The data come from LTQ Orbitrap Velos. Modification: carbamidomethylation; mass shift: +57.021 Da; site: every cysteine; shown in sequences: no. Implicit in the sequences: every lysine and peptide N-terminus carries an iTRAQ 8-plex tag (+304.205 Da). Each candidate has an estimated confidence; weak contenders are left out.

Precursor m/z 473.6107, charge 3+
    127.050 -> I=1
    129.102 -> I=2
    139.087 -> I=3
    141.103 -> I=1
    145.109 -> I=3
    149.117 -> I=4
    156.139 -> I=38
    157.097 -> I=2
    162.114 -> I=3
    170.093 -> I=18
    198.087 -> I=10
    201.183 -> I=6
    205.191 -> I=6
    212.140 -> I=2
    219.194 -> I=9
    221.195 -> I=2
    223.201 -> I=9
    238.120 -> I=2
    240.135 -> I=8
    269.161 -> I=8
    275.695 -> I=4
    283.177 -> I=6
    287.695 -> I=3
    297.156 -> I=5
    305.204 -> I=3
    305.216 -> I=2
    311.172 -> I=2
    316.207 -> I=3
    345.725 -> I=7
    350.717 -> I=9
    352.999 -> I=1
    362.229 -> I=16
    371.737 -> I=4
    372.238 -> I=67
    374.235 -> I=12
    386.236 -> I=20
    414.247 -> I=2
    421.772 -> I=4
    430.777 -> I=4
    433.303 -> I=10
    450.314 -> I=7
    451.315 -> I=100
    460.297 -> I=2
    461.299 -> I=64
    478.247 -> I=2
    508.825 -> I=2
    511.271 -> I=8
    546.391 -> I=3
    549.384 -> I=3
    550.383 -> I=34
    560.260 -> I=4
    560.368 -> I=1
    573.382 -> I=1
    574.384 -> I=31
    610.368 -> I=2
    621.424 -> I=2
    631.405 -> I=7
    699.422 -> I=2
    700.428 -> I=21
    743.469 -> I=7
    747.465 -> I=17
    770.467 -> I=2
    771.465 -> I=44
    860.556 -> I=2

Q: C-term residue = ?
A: Lysine (K).

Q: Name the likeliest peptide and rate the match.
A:
1. GVLGS[+79.9663]AVK 99%

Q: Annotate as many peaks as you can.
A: 275.695 y2(2+); 345.725 y4-H3PO4(2+); 362.229 b1; 374.235 y5-H3PO4(2+); 430.777 y6-H3PO4(2+); 433.303 a2; 451.315 y1; 461.299 b2; 546.391 a3; 550.383 y2; 574.384 b3; 621.424 y3; 631.405 b4; 700.428 b5-H3PO4; 747.465 y5-H3PO4; 771.465 b6-H3PO4

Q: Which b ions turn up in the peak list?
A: b1, b2, b3 and b4.

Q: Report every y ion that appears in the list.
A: y1, y2 and y3.